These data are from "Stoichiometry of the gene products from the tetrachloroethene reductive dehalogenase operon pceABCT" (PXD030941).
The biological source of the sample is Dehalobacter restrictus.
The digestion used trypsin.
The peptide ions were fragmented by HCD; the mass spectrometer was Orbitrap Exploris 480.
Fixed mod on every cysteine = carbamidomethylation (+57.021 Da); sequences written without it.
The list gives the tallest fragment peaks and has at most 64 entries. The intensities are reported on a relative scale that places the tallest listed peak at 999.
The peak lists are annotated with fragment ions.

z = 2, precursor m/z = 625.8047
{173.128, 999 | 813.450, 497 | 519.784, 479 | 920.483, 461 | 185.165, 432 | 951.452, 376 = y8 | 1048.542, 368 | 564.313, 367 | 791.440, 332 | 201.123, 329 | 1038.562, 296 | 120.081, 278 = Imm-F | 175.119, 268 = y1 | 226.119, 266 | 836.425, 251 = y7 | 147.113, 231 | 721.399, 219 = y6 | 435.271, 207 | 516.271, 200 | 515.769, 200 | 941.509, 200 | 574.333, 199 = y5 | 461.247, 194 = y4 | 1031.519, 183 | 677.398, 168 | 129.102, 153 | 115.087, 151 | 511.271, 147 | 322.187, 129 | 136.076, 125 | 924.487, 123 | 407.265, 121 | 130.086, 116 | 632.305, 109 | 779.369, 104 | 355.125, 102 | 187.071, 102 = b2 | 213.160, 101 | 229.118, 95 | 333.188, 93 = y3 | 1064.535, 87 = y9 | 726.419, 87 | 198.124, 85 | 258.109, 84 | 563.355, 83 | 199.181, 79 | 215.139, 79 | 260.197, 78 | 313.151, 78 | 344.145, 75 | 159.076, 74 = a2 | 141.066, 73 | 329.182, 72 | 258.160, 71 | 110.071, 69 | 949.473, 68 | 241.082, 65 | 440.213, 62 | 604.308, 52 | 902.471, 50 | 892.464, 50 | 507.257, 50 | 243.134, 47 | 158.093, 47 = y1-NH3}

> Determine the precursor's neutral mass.
That works out to 1249.595 Da: (m/z − 1.00728) × 2.

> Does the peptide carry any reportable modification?
No, there is none to report.

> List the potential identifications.
ADLDDFIQSAR
Reliability: very strong, 99%
Looks chimeric with: VLPQSYGVFIK (2+, m/z 625.86): 147.113 y1, 213.160 b2, 260.197 y2, 407.265 y3, 563.355 y5, 726.419 y6, 813.450 y7, 941.509 y8, 1038.562 y9